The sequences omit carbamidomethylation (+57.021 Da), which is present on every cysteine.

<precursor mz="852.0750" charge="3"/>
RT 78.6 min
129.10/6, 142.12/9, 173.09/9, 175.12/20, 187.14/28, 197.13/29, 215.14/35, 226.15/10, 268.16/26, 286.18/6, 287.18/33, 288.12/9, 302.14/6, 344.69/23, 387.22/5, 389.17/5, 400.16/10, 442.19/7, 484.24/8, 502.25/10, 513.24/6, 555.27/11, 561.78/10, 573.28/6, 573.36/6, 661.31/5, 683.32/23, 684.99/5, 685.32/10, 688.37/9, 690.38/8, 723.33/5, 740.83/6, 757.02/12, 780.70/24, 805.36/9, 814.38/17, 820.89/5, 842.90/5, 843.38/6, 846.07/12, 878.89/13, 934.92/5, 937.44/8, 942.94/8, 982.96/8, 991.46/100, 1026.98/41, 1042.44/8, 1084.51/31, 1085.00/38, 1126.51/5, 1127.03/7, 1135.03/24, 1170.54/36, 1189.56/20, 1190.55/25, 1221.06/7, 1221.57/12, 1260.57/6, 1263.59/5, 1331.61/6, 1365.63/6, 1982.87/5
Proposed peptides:
- LTATDAPKFEDNEATFDDLRER: 99%
Error: +1.9 ppm | Bond coverage: 15 of 21 | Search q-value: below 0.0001 | Organism: Rhizobium johnstonii | Measured neutral mass: 2553.203 Da | Order not shown by the fragments: N12-E13, A14-D17, L19-E21
Ions assigned: y16^2 at 991.46; y17^2 at 1026.98; y20^2 at 1170.54; b2 at 215.14; y4^2 at 287.18; y18^2 at 1084.51; b2-H2O at 197.13; a2 at 187.14; b3-H2O at 268.16; b21^2 at 1190.55; y20^3 at 780.70; y19^2 at 1135.03; y5^2 at 344.69; y11^2 at 683.32; y1 at 175.12; y14^2 at 878.89; y21^2 isotope at 1221.57; y19^3 at 757.02; prec-H2O^3 at 846.07; b6-H2O at 555.27; b5 at 502.25; internal PK at 226.15; y9^2 at 561.78; internal TA at 173.09; internal ATD at 288.12; y13^2 at 805.36; y5 at 688.37; b5-H2O at 484.24; y15^2 at 942.94; y16-NH3^2 at 982.96; y21^2 at 1221.06; b6 at 573.28; y12^2 at 740.83; b3 at 286.18; internal EAT at 302.14; y11 at 1365.63; y19-NH3^2 at 1126.51; b4 at 387.22; internal TATD at 389.17

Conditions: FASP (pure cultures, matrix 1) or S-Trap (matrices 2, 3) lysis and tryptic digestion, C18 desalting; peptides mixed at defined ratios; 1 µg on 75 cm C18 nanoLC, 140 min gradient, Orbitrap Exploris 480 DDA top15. Digestion of the proteins employed trypsin. Instrument: Orbitrap Exploris 480 (fragmentation by HCD).